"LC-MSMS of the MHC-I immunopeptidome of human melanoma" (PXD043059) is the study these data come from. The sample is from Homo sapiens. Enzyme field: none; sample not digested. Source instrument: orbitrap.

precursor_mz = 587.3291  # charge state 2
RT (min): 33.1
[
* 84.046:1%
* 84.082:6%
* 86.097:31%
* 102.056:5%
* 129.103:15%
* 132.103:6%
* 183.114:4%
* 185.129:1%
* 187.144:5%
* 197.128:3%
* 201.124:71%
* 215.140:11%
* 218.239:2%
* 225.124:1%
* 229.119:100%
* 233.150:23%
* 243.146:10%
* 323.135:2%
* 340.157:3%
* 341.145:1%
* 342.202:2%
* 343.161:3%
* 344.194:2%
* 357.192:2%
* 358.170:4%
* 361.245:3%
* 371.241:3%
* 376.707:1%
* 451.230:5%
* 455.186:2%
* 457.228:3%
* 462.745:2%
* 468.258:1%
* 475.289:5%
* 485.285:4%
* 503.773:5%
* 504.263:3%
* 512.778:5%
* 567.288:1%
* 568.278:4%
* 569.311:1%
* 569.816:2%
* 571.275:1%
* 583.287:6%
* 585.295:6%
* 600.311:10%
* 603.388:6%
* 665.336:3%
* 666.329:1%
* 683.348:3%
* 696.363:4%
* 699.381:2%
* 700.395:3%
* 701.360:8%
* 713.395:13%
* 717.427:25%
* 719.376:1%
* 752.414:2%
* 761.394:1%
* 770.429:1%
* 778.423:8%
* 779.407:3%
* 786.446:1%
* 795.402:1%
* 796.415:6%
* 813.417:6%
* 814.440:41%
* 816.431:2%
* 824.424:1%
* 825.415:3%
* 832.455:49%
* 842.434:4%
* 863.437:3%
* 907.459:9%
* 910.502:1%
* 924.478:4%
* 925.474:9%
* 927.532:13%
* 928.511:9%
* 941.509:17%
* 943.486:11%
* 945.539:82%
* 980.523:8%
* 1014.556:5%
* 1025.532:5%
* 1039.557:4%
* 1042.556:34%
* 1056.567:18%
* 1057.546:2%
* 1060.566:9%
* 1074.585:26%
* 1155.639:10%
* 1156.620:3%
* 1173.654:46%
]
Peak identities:
y1	132.103
y2	233.150
y3	361.245
y4	475.289
y5	603.388
y6	717.427
y7	832.455
y8	945.539
y9	1074.585
b2	229.119
b3	342.202
b4	457.228
b5	571.275
b7	813.417
b8	941.509
b9	1042.556
y2-H2O	215.140
y6-NH3	700.395
y7-H2O	814.440
y8-H2O	927.532
y8-NH3	928.511
y9-H2O	1056.567
y9-NH3	1057.546
b7-H2O	795.402
b8-NH3	924.478
b8-NH3^2	462.745
b9-NH3	1025.532
b9-H2O^2	512.778
a2	201.124
a9	1014.556
parent	1173.654
internal NK	243.146
internal IDN	343.161
internal NKT	344.194
internal NKN	357.192
internal KNK	371.241
internal NKNK	485.285
imm E-H2O	84.046
imm K-NH3	84.082
imm L/I	86.097
imm E	102.056
Best hit: VEIDNKNKTI
Estimated confidence: 0.99
Modified residues: none
Formula: C50H88N14O18
Mass error: +3.0 ppm
Source protein: ATP-dependent zinc metalloprotease YME1L1 (YME1L1, Q96TA2)
Residues: 586-595
Taxon: Homo sapiens
Order taken from the database: none